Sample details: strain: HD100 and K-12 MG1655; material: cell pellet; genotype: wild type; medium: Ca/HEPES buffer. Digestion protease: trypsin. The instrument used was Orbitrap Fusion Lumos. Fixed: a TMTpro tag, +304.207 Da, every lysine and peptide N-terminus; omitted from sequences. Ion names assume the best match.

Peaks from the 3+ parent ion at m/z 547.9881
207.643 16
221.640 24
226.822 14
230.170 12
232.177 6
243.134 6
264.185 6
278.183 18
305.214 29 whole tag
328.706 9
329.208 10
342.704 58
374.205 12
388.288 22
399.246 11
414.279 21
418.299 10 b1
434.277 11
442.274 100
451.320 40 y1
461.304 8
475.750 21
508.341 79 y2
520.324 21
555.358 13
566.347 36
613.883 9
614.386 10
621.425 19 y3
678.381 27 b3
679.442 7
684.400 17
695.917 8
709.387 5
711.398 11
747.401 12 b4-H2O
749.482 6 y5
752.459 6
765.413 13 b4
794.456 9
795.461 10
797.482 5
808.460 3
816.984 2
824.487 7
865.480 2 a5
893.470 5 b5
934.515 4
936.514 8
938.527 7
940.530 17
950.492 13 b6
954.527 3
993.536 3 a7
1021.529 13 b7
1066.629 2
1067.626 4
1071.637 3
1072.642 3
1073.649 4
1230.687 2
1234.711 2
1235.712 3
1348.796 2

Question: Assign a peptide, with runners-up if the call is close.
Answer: LEMSQGAIGK (0.99)

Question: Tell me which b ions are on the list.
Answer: b1, b3, b4, b5, b6 and b7.

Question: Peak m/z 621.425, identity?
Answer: The ion observed at m/z 621.425 is y3. It represents the last 3 residues (IGK), charge 1+.

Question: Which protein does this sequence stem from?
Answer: Arginine--tRNA ligase (argS, Q6MLI2), residues 288 to 297.

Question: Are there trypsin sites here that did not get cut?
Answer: No missed sites.